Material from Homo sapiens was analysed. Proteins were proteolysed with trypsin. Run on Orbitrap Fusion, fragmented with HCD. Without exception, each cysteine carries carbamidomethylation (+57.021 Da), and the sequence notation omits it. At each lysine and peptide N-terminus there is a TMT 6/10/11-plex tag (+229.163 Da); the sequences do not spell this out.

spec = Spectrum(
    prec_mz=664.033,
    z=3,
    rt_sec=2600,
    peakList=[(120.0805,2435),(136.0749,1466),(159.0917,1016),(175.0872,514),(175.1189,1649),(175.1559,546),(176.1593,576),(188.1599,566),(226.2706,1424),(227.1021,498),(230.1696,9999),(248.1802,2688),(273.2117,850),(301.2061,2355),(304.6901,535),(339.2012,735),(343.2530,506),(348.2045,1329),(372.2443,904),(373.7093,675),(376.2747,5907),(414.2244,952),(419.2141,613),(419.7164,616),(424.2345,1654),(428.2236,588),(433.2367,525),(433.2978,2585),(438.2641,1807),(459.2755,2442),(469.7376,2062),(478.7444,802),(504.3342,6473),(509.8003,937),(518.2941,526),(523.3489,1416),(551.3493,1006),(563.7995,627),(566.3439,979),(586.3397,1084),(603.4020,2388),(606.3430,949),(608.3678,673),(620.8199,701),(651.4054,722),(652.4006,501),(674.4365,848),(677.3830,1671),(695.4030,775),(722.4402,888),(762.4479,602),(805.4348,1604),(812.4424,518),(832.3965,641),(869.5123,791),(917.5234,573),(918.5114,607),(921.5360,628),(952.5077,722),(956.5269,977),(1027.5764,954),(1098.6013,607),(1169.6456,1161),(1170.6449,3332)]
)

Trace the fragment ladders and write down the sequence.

Neutral precursor mass: 1989.077 Da, from m/z 664.033 at charge 3+.

Series: y; read from: C-terminus; start: water plus a proton (19.018):
y1 376.2747: +357.2569 = K(+229.16)
y2 433.2978: +57.0231 = G
y3 504.3342: +71.0364 = A
y4 603.4020: +99.0678 = V
y? 921.5360: +318.1340 = a stretch of undetermined residues
MH+ exceeds the last y ion by 1068.55, corresponding to a stretch of undetermined residues

b ions: N-terminus first, starting mass one proton (1.007):
b1 301.2061: +300.1988 = A with the terminal +229.16
b2 438.2641: +137.0580 = H
b3 551.3493: +113.0852 = L/I
b4 608.3678: +57.0185 = G
b5 695.4030: +87.0352 = S

b 695.4030 plus y 921.5360 differs from the neutral mass plus two protons by 374.15 = a stretch of undetermined residues

The steps fix AHLGS[gap 374.15][gap 318.1340]VAGK, where a mass stands for residues that they leave open. Mass does not tell L from I, so L stands for either.

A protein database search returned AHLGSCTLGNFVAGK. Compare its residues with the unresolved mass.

C[+57.0215]TL accounts for the 374.15 gap (calc. 374.162).
GNF accounts for the 318.1340 gap (calc. 318.133).
Peptide mass: 1989.087 Da (calculated).

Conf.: 99%
Matched peaks: {"y1 +K": 376.2747, "y2 +G": 433.2978, "y3 +A": 504.3342, "y4 +V": 603.4020, "y7 +GNF": 921.5360, "b1 +A": 301.2061, "b2 +H": 438.2641, "b3 +L": 551.3493, "b4 +G": 608.3678, "b4(2+)": 304.6901, "b5 +S": 695.4030, "b5(2+)": 348.2045, "b6(2+) +C": 428.2236, "b7(2+) +T": 478.7444, "b9(2+) +LG": 563.7995, "b10(2+) +N": 620.8199, "b5-H2O": 677.3830, "b5-H2O(2+)": 339.2012, "b6-H2O(2+)": 419.2141, "b7-H2O(2+)": 469.7376, "a1": 273.2117, "a3": 523.3489, "imm F": 120.0805, "tag ion": 230.1696, "b6-H2O(2+) iso1": 419.7164}